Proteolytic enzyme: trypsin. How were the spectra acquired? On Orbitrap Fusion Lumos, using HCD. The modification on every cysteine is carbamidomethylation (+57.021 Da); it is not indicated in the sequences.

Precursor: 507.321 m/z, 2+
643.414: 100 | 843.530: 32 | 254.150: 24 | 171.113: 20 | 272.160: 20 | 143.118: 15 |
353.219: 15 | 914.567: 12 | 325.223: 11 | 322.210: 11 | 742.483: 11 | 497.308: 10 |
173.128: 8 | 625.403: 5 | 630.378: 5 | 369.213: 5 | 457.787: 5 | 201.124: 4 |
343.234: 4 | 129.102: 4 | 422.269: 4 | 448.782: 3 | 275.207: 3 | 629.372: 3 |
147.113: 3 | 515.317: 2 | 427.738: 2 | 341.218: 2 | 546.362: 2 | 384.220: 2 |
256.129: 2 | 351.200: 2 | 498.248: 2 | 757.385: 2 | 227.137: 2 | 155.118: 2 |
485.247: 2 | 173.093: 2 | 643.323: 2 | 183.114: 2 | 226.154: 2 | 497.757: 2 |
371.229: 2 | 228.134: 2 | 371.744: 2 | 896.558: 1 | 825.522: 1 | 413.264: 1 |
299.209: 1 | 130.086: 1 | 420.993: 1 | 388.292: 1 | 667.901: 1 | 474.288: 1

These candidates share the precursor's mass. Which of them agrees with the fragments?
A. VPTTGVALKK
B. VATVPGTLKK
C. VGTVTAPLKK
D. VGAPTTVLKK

VATVPGTLKK (B). For the b and y ions, the match counts are 5 for A, 15 for B, 5 for C and 6 for D.

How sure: near certain
Fragment assignments: y_1-H2O+ at 129.102 | y_1-NH3+ at 130.086 | a_2+ at 143.118 | y_1+ at 147.113 | b_2+ at 171.113 | internal AT at 173.093 | internal TV-CO at 173.128 | internal TV-H2O at 183.114 | internal TV at 201.124 | b_3-H2O+ at 254.150 | internal PGT at 256.129 | b_3+ at 272.160 | y_2+ at 275.207 | y_6++ at 322.210 | a_4+ at 343.234 | b_4-H2O+ at 353.219 | internal ATVP at 369.213 | b_4+ at 371.229 | y_7++ at 371.744 | y_3+ at 388.292 | y_8-H2O++ at 413.264 | y_8++ at 422.269 | y_9-H2O++ at 448.782 | y_9++ at 457.787 | internal PGTLK at 497.308 | y_5+ at 546.362 | y_6-H2O+ at 625.403 | y_6+ at 643.414 | y_7+ at 742.483 | y_8-H2O+ at 825.522 | y_8+ at 843.530 | y_9-H2O+ at 896.558 | y_9+ at 914.567